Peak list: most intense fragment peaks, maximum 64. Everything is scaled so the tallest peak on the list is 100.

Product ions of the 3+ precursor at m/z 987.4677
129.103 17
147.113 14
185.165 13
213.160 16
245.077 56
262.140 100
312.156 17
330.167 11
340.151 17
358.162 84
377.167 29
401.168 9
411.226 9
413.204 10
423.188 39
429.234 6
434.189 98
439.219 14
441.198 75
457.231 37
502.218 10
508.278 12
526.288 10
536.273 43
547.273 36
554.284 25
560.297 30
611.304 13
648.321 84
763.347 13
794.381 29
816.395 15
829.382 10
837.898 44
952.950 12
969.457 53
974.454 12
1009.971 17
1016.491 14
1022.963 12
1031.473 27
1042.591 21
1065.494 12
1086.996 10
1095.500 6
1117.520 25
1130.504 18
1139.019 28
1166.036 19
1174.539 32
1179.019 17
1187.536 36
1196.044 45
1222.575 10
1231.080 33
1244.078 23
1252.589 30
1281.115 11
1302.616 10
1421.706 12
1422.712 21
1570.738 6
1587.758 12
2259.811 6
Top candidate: EDIVLNSQNC[Carbamidomethyl]ISPSETRN[Deamidated]QVDRC[Carbamidomethyl]PK
How sure: 65%
Alternatives: EDIVLNSQNC[Carbamidomethyl]ISPSETRNQ[Deamidated]VDRC[Carbamidomethyl]PK (prob. 35%)
Positional isomers that this scan does not fully resolve.
Protein match: Uridylate-specific endoribonuclease (ENDOU, P21128) | Protein positions: 159-183
Explained peaks under the best match: 129.103: y1-H2O, 147.113: y1, 245.077: b2, 330.167: a3, 340.151: b3-H2O, 358.162: b3, 401.168: int(SPSE), 429.234: a4, 439.219: b4-H2O, 457.231: b4, 560.297: y4, 794.381: y13++, 829.382: y14-NH3++, 837.898: y14++, 974.454: y16++, 1022.963: y17-NH3++, 1031.473: y17++, 1086.996: y18-NH3++, 1095.500: y18++, 1130.504: y19-NH3++, 1139.019: y19++, 1187.536: y20-NH3++, 1196.044: y20++, 1244.078: y21-NH3++, 1252.589: y21++, 1570.738: y13-NH3, 1587.758: y13

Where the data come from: Organism: Homo sapiens. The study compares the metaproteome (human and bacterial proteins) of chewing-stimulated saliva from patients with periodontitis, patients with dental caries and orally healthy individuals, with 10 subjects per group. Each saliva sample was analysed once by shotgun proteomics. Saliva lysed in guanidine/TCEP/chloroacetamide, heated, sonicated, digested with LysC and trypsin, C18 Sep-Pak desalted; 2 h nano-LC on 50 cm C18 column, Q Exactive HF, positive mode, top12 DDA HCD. The sample: material: stimulated saliva; extract: LysC and trypsin digest; method: nano-LC C18 reversed phase, Q Exactive HF, top12 DDA HCD. Enzymatic digestion was performed using trypsin. Note that fragmentation was by HCD.